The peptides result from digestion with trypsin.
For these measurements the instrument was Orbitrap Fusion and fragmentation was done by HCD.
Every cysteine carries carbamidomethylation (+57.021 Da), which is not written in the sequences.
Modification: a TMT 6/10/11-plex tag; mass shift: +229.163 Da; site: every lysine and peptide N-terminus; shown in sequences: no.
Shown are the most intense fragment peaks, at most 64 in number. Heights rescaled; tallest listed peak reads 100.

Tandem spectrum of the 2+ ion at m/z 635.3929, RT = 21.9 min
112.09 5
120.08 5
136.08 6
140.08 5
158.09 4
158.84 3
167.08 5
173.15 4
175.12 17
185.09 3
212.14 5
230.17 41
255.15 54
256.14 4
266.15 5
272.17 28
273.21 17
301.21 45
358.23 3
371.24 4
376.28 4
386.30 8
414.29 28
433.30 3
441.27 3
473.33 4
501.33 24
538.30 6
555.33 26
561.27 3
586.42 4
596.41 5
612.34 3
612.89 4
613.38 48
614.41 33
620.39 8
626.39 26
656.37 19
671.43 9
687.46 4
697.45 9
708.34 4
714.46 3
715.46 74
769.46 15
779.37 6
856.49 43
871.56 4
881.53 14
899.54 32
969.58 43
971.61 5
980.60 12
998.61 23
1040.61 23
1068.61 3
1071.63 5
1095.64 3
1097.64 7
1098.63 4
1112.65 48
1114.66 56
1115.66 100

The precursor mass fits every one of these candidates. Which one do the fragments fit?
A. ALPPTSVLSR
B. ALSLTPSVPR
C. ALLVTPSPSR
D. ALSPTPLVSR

ALSLTPSVPR, candidate B. The counts of b and y ions that match are 5 for A, 15 for B, 5 for C and 7 for D.

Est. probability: 99%
Fragment annotation: 112.09 [R-NH3 immonium] | 158.09 [y1-NH3] | 175.12 [y1] | 230.17 [cleaved tag] | 255.15 [y2-NH3] | 272.17 [y2] | 273.21 [a1] | 301.21 [b1] | 371.24 [y3] | 386.30 [a2] | 414.29 [b2] | 473.33 [a3] | 501.33 [b3] | 538.30 [y5-NH3] | 555.33 [y5] | 586.42 [a4] | 614.41 [b4] | 626.39 [precursor-H2O^2] | 656.37 [y6] | 687.46 [a5] | 697.45 [b5-H2O] | 715.46 [b5] | 769.46 [y7] | 856.49 [y8] | 881.53 [b7-H2O] | 899.54 [b7] | 969.58 [y9] | 980.60 [b8-H2O] | 998.61 [b8]